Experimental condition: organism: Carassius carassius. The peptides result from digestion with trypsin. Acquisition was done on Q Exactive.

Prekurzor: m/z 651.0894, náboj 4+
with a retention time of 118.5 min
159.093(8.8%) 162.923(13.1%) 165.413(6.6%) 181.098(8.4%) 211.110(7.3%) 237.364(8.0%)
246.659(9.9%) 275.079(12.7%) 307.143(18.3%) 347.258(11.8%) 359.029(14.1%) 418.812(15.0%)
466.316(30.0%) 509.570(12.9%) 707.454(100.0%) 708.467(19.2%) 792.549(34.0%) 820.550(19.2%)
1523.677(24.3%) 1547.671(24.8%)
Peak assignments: y2 +C(cam)K 307.143, b4 466.316, b6 +LQ 707.454, b7 +L 820.550, a7 792.549, internal NC(cam) 275.079
Call: RPLVLQLINC(cam)PTEYAEFLHC(cam)K
Certainty: 60%
Alternative assignments: none of these 40%
Precursor neutral mass: 2600.328 Da